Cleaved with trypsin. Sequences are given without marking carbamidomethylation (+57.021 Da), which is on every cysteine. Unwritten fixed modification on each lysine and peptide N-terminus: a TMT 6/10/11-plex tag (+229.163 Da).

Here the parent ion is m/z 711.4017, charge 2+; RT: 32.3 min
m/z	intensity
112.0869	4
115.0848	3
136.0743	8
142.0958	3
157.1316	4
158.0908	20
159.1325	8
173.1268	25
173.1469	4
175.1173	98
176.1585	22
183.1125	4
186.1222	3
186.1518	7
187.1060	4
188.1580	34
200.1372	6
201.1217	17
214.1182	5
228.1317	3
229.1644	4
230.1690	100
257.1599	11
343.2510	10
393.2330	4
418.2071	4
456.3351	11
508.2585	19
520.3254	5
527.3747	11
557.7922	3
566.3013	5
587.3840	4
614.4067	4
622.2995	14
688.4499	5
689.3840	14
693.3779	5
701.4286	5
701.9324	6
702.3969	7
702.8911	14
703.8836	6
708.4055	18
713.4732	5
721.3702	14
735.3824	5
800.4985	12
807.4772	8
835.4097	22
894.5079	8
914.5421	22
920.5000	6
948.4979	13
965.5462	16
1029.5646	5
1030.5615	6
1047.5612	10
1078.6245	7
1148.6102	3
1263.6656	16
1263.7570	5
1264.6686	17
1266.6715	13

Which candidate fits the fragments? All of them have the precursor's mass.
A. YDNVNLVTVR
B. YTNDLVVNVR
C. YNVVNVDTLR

The answer is A. Matched b and y ions by option: 14 for A, 4 for B and 3 for C.

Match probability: 99%
Ion assignments: 112.0869 (immonium R-NH3), 136.0743 (immonium Y), 158.0908 (y_1-NH3), 175.1173 (y_1), 230.1690 (intact tag), 257.1599 (y_2-NH3), 393.2330 (b_1), 508.2585 (b_2), 587.3840 (y_5), 622.2995 (b_3), 693.3779 (a_4), 701.4286 (y_6), 702.3969 (parent-H2O^2+), 702.8911 (parent-NH3^2+), 721.3702 (b_4), 800.4985 (y_7), 835.4097 (b_5), 914.5421 (y_8), 920.5000 (a_6), 948.4979 (b_6), 1029.5646 (y_9), 1030.5615 (y_9 13C), 1047.5612 (b_7), 1148.6102 (b_8)
Apparently also in the isolation window: LIASVSTGSK (2+, m/z 710.94): 456.3351 (b_2), 520.3254 (y_3), 527.3747 (b_3), 614.4067 (b_4), 708.4055 (y_5), 713.4732 (b_5), 807.4772 (y_6), 894.5079 (y_7), 965.5462 (y_8), 1078.6245 (y_9)